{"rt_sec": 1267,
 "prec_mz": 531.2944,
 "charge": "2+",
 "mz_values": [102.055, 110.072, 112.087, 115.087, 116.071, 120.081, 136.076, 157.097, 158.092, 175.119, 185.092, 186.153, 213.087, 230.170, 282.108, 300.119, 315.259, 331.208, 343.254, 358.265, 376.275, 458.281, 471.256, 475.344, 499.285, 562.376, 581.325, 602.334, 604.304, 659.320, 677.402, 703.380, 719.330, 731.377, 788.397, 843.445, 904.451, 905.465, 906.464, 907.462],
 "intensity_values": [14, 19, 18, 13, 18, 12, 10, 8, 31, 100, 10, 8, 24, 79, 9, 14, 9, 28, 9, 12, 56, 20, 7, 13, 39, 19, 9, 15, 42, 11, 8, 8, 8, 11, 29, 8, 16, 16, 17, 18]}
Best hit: (tmt)-LDGSEGVR (confidence 99%)
PTMs: a TMT 6/10/11-plex tag on the N-terminus | Elemental formula: C41[13C]4H77N12[15N]O16 | Precursor error: +2.5 ppm | Bonds covered: 6 of 7 | Taxon: Homo sapiens | Observed mass: 1060.574 Da | Stretches of unproven order: G3-S4
Fragment assignments:
175.119	y1
230.170	intact tag
604.304	y6
158.092	y1-NH3
788.397	b6
331.208	y3
458.281	b2
112.087	imm(R-NH3)
602.334	b4
102.055	imm(E)
731.377	b5
315.259	a1
343.254	b1
719.330	y7
703.380	a5

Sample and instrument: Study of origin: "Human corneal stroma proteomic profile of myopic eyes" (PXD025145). The analysed material came from Homo sapiens. Conditions of this sample: run type: fraction series; material: corneal stroma tissue (surgical lenticule); clinical group: myopia; tmt channels: low myopia (3 pools) and high myopia (3 pools); fraction: fraction 2. Proteins were cut into peptides with trypsin. Spectra from Q Exactive, fragmentation method HCD.